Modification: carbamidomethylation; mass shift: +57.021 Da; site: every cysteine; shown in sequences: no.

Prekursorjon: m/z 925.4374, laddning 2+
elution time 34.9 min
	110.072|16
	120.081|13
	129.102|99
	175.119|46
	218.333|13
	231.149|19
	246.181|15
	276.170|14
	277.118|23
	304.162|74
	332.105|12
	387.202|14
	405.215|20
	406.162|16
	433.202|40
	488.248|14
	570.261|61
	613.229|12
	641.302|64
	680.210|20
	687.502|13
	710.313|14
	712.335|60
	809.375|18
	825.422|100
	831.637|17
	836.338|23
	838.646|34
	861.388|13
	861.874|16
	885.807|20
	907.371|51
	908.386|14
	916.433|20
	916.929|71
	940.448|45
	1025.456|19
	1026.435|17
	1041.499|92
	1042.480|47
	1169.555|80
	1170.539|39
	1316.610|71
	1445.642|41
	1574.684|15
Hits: {"KFEEFQTDLAAHEER": "firm"}
Molecular formula: C81H120N22O28 | Monoisotopic mass: 1848.8642 Da | Precursor error: -2.2 ppm | Explained intensity: 67% | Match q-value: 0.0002 | Source protein: Spectrin alpha chain, non-erythrocytic 1 (Sptan1, P16546) | Organism: Mus musculus | Residues the ladder does not order: none
Identified fragments: [(110.072, "immonium H"), (120.081, "immonium F"), (175.119, "y1"), (276.170, "b2"), (277.118, "internal FE"), (304.162, "y2"), (387.202, "b3-H2O"), (405.215, "b3"), (406.162, "internal FEE"), (433.202, "y3"), (570.261, "y4"), (641.302, "y5"), (712.335, "y6"), (809.375, "b6"), (825.422, "y7"), (861.388, "y14++"), (916.433, "precursor-H2O++"), (916.929, "precursor-NH3++"), (940.448, "y8"), (1025.456, "b8"), (1041.499, "y9"), (1169.555, "y10"), (1316.610, "y11"), (1445.642, "y12"), (1574.684, "y13")]

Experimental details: Taxon: Mus musculus. Sample conditions: material: brain lysate; extract: RNA pulldown eluate (biotin elution). Proteolysis was carried out with trypsin. Measurements were performed with Q Exactive HF as the instrument.